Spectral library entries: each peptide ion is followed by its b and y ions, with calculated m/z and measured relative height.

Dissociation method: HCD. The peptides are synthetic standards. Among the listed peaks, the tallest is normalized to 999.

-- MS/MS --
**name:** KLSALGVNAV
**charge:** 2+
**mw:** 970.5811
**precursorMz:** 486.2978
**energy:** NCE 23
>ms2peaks
1. (118.086,384) y1
2. (189.123,376) y2
3. (242.186,50) b2
4. (303.166,217) y3
5. (329.218,50) b3
6. (335.218,105) b7^2
7. (392.240,395) b8^2
8. (400.255,102) b4
9. (402.235,11) y4
10. (427.758,690) b9^2
11. (459.256,82) y5
12. (513.340,414) b5
13. (570.361,216) b6
14. (572.340,52) y6
15. (643.377,22) y7
16. (669.429,657) b7
17. (730.409,21) y8
18. (783.472,999) b8
19. (854.509,800) b9

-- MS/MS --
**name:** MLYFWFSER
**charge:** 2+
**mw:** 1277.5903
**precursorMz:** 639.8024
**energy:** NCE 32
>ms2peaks
1. (175.119,191) y1
2. (245.132,605) b2
3. (304.162,37) y2
4. (391.194,127) y3
5. (408.195,150) b3
6. (538.262,369) y4
7. (724.341,792) y5
8. (871.410,709) y6
9. (1034.473,999) y7
10. (1147.557,134) y8

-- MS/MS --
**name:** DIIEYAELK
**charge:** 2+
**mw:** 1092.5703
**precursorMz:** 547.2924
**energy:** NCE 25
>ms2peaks
1. (147.113,24) y1
2. (229.118,528) b2
3. (260.197,56) y2
4. (342.202,114) b3
5. (389.239,31) y3
6. (433.237,329) y7^2
7. (460.277,80) y4
8. (471.245,45) b4
9. (489.779,5) y8^2
10. (623.340,322) y5
11. (634.308,11) b5
12. (705.345,7) b6
13. (752.383,610) y6
14. (834.388,11) b7
15. (865.467,999) y7
16. (947.472,3) b8

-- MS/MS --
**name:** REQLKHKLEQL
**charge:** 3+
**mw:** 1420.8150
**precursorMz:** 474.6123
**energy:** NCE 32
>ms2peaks
1. (132.102,549) y1
2. (207.608,26) b3^2
3. (260.160,98) y2
4. (286.151,128) b2
5. (328.198,31) b5^2
6. (384.224,145) y6^2
7. (396.727,231) b6^2
8. (414.210,574) b3
9. (448.272,93) y7^2
10. (460.775,507) b7^2
11. (502.287,79) y4
12. (517.317,616) b8^2
13. (527.294,702) b4
14. (581.838,999) b9^2
15. (630.382,143) y5
16. (645.867,928) b10^2
17. (655.389,969) b5
18. (767.441,355) y6
19. (792.448,237) b6
20. (895.536,27) y7
21. (920.542,47) b7

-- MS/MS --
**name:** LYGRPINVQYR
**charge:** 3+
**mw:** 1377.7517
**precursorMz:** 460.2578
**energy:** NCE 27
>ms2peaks
1. (175.119,15) y1
2. (233.624,1) y3^2
3. (245.642,4) b4^2
4. (277.155,24) b2
5. (283.158,3) y4^2
6. (294.169,2) b5^2
7. (334.176,1) b3
8. (338.182,16) y2
9. (350.711,1) b6^2
10. (407.732,8) b7^2
11. (445.248,14) y7^2
12. (457.266,2) b8^2
13. (466.241,38) y3
14. (490.277,4) b4
15. (521.296,1) b9^2
16. (523.299,8) y8^2
17. (551.809,999) y9^2
18. (565.309,24) y4
19. (587.330,5) b5
20. (602.827,1) b10^2
21. (633.341,946) y10^2
22. (679.352,19) y5
23. (700.414,6) b6
24. (792.436,2) y6
25. (814.457,14) b7
26. (889.489,38) y7
27. (913.525,2) b8

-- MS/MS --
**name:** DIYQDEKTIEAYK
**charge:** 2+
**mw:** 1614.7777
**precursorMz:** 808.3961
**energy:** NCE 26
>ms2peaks
1. (147.113,225) y1
2. (229.118,262) b2
3. (310.176,207) y2
4. (381.213,238) y3
5. (392.182,146) b3
6. (510.256,103) y4
7. (612.809,164) y10^2
8. (694.341,999) y11^2
9. (724.388,89) y6
10. (750.883,138) y12^2
11. (852.483,112) y7
12. (981.525,123) y8
13. (1096.552,261) y9
14. (1106.536,87) b9
15. (1224.611,165) y10
16. (1235.579,96) b10
17. (1306.616,108) b11
18. (1387.674,211) y11

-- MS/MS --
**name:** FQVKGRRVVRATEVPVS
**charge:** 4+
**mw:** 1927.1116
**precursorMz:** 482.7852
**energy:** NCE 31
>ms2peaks
1. (106.050,147) y1
2. (276.134,4) b2
3. (302.171,3) y3
4. (436.764,4) b7^2
5. (466.953,6) b12^3
6. (479.272,3) y9^2
7. (509.967,416) b13^3
8. (542.990,999) b14^3
9. (551.669,4) y15^3
10. (575.341,416) b15^3
11. (608.364,339) b16^3
12. (764.447,14) b13^2
13. (813.981,34) b14^2

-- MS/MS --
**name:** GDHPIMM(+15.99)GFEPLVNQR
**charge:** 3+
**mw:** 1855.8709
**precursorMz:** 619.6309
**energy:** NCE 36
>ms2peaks
1. (175.119,118) y1
2. (303.178,32) y2
3. (310.115,138) b3
4. (363.716,164) y6^2
5. (399.667,16) b7^2
6. (407.167,48) b4
7. (417.220,150) y3
8. (428.178,17) b8^2
9. (516.289,322) y4
10. (520.251,120) b5
11. (629.373,215) y5
12. (651.292,115) b6
13. (726.426,999) y6
14. (798.327,64) b7
15. (855.468,87) y7
16. (1002.417,37) b9
17. (1131.460,18) b10

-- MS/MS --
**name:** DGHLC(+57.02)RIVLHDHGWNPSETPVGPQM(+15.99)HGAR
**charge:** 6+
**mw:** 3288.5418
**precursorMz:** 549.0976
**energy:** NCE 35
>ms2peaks
1. (173.056,15) b2
2. (175.119,187) y1
3. (212.103,44) b4^2
4. (220.622,40) y4^2
5. (246.156,54) y2
6. (271.466,8) y7^3
7. (294.140,9) y5^2
8. (303.178,270) y3
9. (310.115,236) b3
10. (355.847,364) y10^3
11. (370.169,82) b6^2
12. (389.529,35) y11^3
13. (401.213,15) b10^3
14. (406.695,349) y7^2
15. (423.199,65) b4
16. (426.711,122) b7^2
17. (435.206,999) y8^2
18. (439.556,29) b11^3
19. (440.236,286) y4
20. (476.245,221) b8^2
21. (484.740,290) y9^2
22. (485.242,230) b12^3
23. (504.249,172) b13^3
24. (532.787,74) b9^2
25. (533.267,724) y10^2
26. (566.276,184) b14^3
27. (583.790,91) y11^2
28. (587.272,113) y5
29. (601.317,57) b10^2
30. (604.290,845) b15^3
31. (636.641,53) b16^3
32. (648.312,24) y12^2
33. (658.830,99) b11^2
34. (715.330,55) y6
35. (727.359,89) b12^2
36. (755.870,140) b13^2
37. (812.383,85) y7
38. (813.385,35) y22^3
39. (848.910,95) b14^2
40. (852.414,30) b7
41. (869.405,221) y8
42. (905.931,332) b15^2
43. (951.483,41) b8
44. (968.473,40) y9
45. (1064.567,59) b9
46. (1201.626,24) b10
47. (1316.653,45) b11

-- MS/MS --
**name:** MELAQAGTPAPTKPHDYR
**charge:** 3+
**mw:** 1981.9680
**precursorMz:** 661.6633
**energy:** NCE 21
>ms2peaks
1. (261.090,600) b2
2. (338.182,306) y2
3. (344.164,13) y5^2
4. (374.174,378) b3
5. (445.212,226) b4
6. (507.262,92) y8^2
7. (573.270,154) b5
8. (591.307,344) y10^2
9. (641.831,100) y11^2
10. (644.307,165) b6
11. (670.341,963) y12^2
12. (687.321,79) y5
13. (697.361,24) b14^2
14. (701.329,19) b7
15. (705.860,917) y13^2
16. (769.889,851) y14^2
17. (802.376,37) b8
18. (805.408,975) y15^2
19. (823.404,238) b16^2
20. (861.950,999) y16^2
21. (926.471,213) y17^2
22. (970.466,10) b10
23. (1013.516,32) y8
24. (1181.606,28) y10

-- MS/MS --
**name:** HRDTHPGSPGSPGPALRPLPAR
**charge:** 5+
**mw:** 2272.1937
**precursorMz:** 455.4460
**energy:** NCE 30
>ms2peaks
1. (172.108,17) y3^2
2. (175.119,100) y1
3. (294.167,14) b2
4. (296.807,16) b8^3
5. (324.154,64) b5^2
6. (330.878,245) y9^3
7. (343.209,38) y3
8. (348.165,8) b10^3
9. (355.227,19) y6^2
10. (372.680,13) b6^2
11. (377.176,19) b11^3
12. (382.237,410) y11^3
13. (401.191,82) b7^2
14. (409.194,75) b3
15. (411.247,9) y12^3
16. (411.769,79) y7^2
17. (428.534,8) b13^3
18. (444.707,302) b8^2
19. (447.288,213) y8^2
20. (495.814,961) y9^2
21. (510.242,17) b4
22. (521.744,384) b10^2
23. (524.325,999) y10^2
24. (553.346,104) y5
25. (565.260,230) b11^2
26. (572.851,754) y11^2
27. (616.367,31) y12^2
28. (642.297,46) b13^2
29. (644.878,18) y13^2
30. (647.301,324) b5
31. (801.375,19) b7
32. (888.407,24) b8

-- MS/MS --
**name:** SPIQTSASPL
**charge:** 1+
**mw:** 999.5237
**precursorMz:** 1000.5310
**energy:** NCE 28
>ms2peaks
1. (185.092,92) b2
2. (229.155,350) y2
3. (298.176,177) b3
4. (316.187,92) y3
5. (387.224,7) y4
6. (426.235,675) b4
7. (474.256,22) y5
8. (527.282,634) b5
9. (575.304,93) y6
10. (614.314,280) b6
11. (685.352,626) b7
12. (703.362,111) y7
13. (772.384,999) b8
14. (816.446,11) y8
15. (869.436,41) b9
16. (913.499,14) y9

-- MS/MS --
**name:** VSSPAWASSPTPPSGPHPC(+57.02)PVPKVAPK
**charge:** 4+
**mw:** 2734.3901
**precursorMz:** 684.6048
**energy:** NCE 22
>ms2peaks
1. (147.113,5) y1
2. (187.108,92) b2
3. (244.166,24) y2
4. (274.140,25) b3
5. (315.203,10) y3
6. (371.193,10) b4
7. (442.230,46) b5
8. (523.285,14) y15^3
9. (546.815,50) y10^2
10. (555.636,999) y16^3
11. (589.319,20) y17^3
12. (621.670,470) y18^3
13. (628.309,241) b6
14. (639.419,7) y6
15. (650.680,114) y19^3
16. (679.691,43) y20^3
17. (699.346,67) b7
18. (703.370,72) y21^3
19. (735.898,12) y14^2
20. (765.397,48) y22^3
21. (784.424,186) y15^2
22. (786.378,31) b8
23. (821.427,63) y24^3
24. (832.951,667) y16^2
25. (850.437,48) y25^3
26. (873.410,74) b9
27. (879.448,18) y26^3
28. (883.475,72) y17^2
29. (932.001,227) y18^2
30. (975.517,18) y19^2
31. (1019.033,19) y20^2
32. (1071.510,55) b11